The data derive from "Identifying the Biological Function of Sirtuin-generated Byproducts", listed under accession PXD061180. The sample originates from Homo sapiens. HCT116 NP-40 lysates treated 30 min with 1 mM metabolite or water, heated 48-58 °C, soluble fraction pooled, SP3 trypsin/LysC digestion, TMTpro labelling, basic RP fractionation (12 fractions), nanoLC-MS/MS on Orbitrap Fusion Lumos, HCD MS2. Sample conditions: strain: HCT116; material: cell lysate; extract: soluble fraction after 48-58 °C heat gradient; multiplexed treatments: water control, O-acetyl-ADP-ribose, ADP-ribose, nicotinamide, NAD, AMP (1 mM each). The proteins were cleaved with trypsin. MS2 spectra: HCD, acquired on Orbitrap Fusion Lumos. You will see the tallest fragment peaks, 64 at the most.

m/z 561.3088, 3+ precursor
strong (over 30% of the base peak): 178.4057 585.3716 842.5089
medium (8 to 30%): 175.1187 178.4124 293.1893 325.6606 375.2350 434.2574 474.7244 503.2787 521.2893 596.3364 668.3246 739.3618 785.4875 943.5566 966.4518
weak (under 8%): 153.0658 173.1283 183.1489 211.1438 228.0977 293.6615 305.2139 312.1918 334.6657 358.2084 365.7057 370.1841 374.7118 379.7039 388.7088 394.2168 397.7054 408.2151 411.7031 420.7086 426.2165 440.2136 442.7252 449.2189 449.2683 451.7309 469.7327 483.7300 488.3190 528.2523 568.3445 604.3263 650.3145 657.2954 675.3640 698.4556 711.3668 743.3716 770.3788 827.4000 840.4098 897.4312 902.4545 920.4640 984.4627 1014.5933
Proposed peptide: [TMTpro]-ESM[Oxidation]ATGSIPITVR
Assignment confidence: 99%
Elemental formula: C65[13C]7H125N17[15N]2O24S
Theoretical neutral mass: 1680.9041 Da
Error: +0.3 ppm
Backbone bonds with an ion: 11 of 12
From protein: DNA replication licensing factor MCM2 (MCM2, P49736)
Neutral mass: 1680.905 Da
Peak assignments: y1 175.1187, int(IP-CO) 183.1489, int(IP) 211.1438, y5++ 293.1893, whole tag 305.2139, int(PIT) 312.1918, y3-NH3 358.2084, y3 375.2350, b1 434.2574, y4 488.3190, b2-H2O 503.2787, b2 521.2893, y5-NH3 568.3445, y5 585.3716, b3-CH4SO 604.3263, b3-H2O 650.3145, b3 668.3246, b4-CH4SO 675.3640, y6 698.4556, a4 711.3668, b4 739.3618, y7 785.4875, b5 840.4098, y8 842.5089, b6 897.4312, b7-CH4SO 920.4640, y9 943.5566, b7-H2O 966.4518, b7 984.4627, y10 1014.5933